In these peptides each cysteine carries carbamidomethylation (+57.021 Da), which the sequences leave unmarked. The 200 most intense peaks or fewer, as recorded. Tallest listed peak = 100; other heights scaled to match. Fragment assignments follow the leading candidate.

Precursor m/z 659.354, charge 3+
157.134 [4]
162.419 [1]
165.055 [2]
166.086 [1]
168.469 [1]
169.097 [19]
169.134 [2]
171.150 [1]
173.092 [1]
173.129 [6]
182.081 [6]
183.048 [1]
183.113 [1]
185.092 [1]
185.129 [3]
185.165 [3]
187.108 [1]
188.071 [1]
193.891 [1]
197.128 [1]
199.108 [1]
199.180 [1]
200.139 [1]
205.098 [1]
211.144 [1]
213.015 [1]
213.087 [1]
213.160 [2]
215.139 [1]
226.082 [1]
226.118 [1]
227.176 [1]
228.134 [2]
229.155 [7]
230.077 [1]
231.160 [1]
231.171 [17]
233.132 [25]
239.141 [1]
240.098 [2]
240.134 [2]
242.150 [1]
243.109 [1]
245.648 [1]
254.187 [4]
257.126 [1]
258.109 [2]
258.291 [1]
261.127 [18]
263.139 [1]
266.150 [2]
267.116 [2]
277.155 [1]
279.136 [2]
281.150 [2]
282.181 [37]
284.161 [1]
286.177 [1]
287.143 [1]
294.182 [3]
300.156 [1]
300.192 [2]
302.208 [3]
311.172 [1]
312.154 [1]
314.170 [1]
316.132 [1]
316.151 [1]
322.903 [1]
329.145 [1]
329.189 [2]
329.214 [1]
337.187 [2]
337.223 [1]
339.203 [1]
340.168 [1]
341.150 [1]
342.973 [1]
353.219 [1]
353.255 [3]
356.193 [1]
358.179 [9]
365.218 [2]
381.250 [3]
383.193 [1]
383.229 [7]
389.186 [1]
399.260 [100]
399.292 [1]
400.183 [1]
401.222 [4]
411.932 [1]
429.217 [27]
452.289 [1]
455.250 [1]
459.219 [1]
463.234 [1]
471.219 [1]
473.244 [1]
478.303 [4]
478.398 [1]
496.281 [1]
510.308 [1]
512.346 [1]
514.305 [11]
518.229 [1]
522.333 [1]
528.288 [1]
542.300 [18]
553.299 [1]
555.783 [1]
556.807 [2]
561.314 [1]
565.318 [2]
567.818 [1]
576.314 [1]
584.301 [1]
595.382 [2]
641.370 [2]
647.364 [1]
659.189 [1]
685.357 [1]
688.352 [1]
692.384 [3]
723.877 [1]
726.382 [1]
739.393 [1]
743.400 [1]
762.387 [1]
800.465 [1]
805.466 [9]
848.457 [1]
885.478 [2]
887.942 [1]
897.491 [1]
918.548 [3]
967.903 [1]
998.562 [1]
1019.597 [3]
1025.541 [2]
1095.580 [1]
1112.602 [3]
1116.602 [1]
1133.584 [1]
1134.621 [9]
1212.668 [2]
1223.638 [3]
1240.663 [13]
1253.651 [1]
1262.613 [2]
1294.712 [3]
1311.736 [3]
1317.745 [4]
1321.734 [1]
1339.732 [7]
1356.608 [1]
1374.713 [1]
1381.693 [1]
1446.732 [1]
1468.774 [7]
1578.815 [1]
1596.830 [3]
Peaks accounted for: 182.081 -> y1 +Y, 281.150 -> y2 +V, 166.086 -> b3^2 +SKD, 885.478 -> b8, 998.562 -> b9 +I, 1112.602 -> b10 +N, 556.807 -> b10^2, 1240.663 -> b11 +Q, 1339.732 -> b12 +V, 1468.774 -> b13 +E, 1596.830 -> b14 +Q, 848.457 -> b15^2 +V, 263.139 -> y2-H2O, 199.108 -> b2-NH3, 1095.580 -> b10-NH3, 1223.638 -> b11-NH3, 726.382 -> b13-NH3^2, 1578.815 -> b14-H2O, 1212.668 -> a11, 1311.736 -> a12
Putative IDs:
* SKDLIRGDINQVEQVVY, 0.90
PTMs: none
Elemental formula: C86H142N24O29
Explained intensity: 11%
Backbone bonds with an ion: 10 of 16
Stretches of unproven order: S1-D3, L4-D8

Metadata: The biological source of the sample is Caenorhabditis elegans. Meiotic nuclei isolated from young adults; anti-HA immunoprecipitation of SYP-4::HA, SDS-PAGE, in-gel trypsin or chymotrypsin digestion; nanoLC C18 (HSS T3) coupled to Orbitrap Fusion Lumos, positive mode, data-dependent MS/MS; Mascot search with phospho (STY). Experimental condition: strain: syp-4::ha(ie29); gfp::cosa-1(meIs8); genotype: HA-tagged SYP-4, GFP-tagged COSA-1; material: meiotic nuclei from germline; time: young adult (48 hours after L1); medium: peptone-enriched nematode growth medium with E. coli OP50; treatment: bait: anti-HA antibody (SYP-4::HA); extract: anti-HA immunoprecipitation, in-gel digestion. The proteins had been digested by chymotrypsin.